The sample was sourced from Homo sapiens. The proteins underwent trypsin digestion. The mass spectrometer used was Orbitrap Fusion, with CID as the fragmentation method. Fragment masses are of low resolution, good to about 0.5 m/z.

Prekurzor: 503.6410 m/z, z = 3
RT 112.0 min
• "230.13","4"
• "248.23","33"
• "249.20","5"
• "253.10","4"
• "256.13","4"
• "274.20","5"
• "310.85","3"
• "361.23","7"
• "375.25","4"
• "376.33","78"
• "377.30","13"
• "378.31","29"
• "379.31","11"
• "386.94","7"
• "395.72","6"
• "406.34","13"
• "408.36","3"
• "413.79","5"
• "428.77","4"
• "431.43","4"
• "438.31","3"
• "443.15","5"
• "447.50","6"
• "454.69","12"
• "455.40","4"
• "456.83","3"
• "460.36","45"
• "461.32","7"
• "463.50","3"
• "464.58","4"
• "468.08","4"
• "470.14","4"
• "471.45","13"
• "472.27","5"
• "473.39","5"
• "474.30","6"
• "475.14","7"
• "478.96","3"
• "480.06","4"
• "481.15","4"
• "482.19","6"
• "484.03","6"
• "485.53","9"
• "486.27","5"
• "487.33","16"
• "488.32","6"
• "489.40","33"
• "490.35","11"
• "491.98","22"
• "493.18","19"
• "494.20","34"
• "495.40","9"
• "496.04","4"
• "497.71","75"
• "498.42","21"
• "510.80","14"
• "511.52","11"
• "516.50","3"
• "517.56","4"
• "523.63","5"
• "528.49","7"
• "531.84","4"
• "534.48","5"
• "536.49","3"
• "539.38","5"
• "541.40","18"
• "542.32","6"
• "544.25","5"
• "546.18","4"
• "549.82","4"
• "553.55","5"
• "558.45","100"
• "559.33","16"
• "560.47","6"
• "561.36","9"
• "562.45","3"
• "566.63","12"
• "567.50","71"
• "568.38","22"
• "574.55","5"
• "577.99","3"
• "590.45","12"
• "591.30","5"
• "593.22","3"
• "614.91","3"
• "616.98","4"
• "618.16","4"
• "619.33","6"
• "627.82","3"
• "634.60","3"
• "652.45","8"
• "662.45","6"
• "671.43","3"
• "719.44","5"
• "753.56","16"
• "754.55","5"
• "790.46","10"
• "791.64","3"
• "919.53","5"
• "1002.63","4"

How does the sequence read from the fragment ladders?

The uncharged mass of the precursor at m/z 503.6410 (3+) is 1507.901 Da.

y ions, from the C-terminus, starting at water plus a proton (19.018):
y1 376.33: +357.31 = K(+229.16)
y2 489.40: +113.07 = L/I
y3 590.45: +101.05 = T
y4 719.44: +128.99 = E
From: last y ion; to: whole peptide (MH+); difference: 789.47 = a stretch of undetermined residues

b series | from N-terminus | start H+ (1.007):
b(n) 561.36: +560.35 = a stretch of undetermined residues
b(n) 662.45: +101.09 = T
b(n) 790.46: +128.01 = Q
b(n) 919.53: +129.07 = E
Interval from the last b ion to the full peptide (MH+ less H2O): 571.37 = a stretch of undetermined residues

So far the sequence reads <gap 560.35>TQETLK(tmt), with masses in place of the unread parts. Mass does not tell L from I, so L stands for either.

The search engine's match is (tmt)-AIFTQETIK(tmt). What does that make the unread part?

560.35 = (tmt)-AIF (calculated 560.353)
Calculated mass 1507.902 Da; observed 1507.901 Da.

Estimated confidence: high, 99%
Interpreted peaks: y1 376.33, y1 M+1 377.30, b6^2+ 460.36, y2-H2O 471.45, y2-H2O M+1 472.27, y2 489.40, y2 M+1 490.35, precursor-H2O^3+ 497.71, b7^2+ 510.80, b8-H2O^2+ 558.45, b3 561.36, b3 M+1 562.45, b8^2+ 567.50, y3 590.45, y3 M+1 591.30, b4 662.45, y4 719.44, b5 790.46, b5 M+1 791.64, b6 919.53